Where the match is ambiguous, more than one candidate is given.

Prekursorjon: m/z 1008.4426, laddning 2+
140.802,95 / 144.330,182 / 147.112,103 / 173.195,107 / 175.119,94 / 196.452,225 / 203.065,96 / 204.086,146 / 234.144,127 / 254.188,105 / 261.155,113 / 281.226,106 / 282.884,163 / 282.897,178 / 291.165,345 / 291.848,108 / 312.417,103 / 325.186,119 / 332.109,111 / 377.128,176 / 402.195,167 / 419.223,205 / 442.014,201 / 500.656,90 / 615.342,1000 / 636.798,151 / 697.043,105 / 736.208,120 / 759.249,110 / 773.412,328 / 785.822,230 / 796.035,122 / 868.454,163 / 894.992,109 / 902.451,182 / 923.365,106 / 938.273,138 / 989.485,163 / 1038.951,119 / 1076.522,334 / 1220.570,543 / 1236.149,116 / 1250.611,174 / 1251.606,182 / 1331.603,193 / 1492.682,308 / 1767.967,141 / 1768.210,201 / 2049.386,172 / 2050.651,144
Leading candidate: SSDSFGSQGSSSEGTPVQGSK - 99%
Formula: C80H126N24O37
Explained intensity: 48%
Bond coverage: 12 of 20
Source protein: Dystonin (DST, A0A671WQE1)
Species: Sparus aurata
Stretches of unproven order: S1-S4, G6-Q8, G9-S10, G14-T15, P16-V17
Fragment ions:
140.802,95 ? / 144.330,182 ? / 147.112,103 y1 / 173.195,107 ? / 175.119,94 ? / 196.452,225 ? / 203.065,96 int(SD) / 204.086,146 ? / 234.144,127 y2 / 254.188,105 ? / 261.155,113 ? / 281.226,106 ? / 282.884,163 ? / 282.897,178 ? / 291.165,345 y3 / 291.848,108 ? / 312.417,103 ? / 325.186,119 int(PVQ) / 332.109,111 ? / 377.128,176 b4 / 402.195,167 y4-NH3 / 419.223,205 y4 / 442.014,201 ? / 500.656,90 ? / 615.342,1000 y6 / 636.798,151 ? / 697.043,105 ? / 736.208,120 ? / 759.249,110 ? / 773.412,328 y8 / 785.822,230 ? / 796.035,122 ? / 868.454,163 ? / 894.992,109 ? / 902.451,182 y9 / 923.365,106 ? / 938.273,138 ? / 989.485,163 y10 / 1038.951,119 ? / 1076.522,334 y11 / 1220.570,543 y13 / 1236.149,116 ? / 1250.611,174 ? / 1251.606,182 ? / 1331.603,193 y14-NH3 / 1492.682,308 y16 / 1767.967,141 ? / 1768.210,201 ? / 2049.386,172 ? / 2050.651,144 ?

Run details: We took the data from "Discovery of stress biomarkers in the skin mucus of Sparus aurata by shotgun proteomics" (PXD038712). Biological source: Sparus aurata. Digest: trypsin. Instrument of acquisition: Q Exactive.